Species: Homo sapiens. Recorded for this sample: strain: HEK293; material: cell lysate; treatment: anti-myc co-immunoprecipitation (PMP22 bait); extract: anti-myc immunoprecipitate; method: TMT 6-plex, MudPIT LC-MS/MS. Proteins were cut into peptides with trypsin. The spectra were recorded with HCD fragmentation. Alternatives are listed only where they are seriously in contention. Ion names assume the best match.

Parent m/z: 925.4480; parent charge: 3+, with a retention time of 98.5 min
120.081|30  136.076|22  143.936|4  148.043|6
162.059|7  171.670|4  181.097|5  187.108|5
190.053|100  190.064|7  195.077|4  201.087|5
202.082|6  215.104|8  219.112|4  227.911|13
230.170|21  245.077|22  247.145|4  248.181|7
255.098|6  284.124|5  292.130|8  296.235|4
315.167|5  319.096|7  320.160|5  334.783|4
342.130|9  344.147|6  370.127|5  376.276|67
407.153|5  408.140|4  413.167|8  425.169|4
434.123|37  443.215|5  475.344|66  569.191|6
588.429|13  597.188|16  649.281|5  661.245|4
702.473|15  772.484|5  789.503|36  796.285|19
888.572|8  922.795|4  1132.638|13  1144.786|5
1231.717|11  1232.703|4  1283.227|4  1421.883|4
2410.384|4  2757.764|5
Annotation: imm F = 120.08, imm Y = 136.08, a1 = 162.06, int(VS) = 187.11, b1 = 190.05, int(AE) = 201.09, int(SN) = 202.08, int(VD) = 215.10, int(AF) = 219.11, cleaved tag = 230.17, int(ED) = 245.08, int(FV) = 247.15, b2-CH4SO = 255.10, int(YQ) = 292.13, int(SNI) = 315.17, b2 = 319.10, int(TAF) = 320.16, int(VDE) = 344.15, b3-CH4SO = 370.13, y1 = 376.28, int(DYQ) = 407.15, int(EDY) = 408.14, b3 = 434.12, int(VVDE) = 443.22, y2 = 475.34, a4 = 569.19, y3 = 588.43, b4 = 597.19, b5-CH4SO = 661.25, y4 = 702.47, y5-NH3 = 772.48, y5 = 789.50, b6 = 796.29, y6 = 888.57, y8 = 1132.64, y9 = 1231.72
Rank 1: [+42.0106]-M[+15.9949]EDYQAAEETAFVVDEVSNIVK[+229.1629] (near certain)
Elemental formula: C118[13C]4H189N26[15N]O44S; Explained intensity: 84%; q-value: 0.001; Taxon: Homo sapiens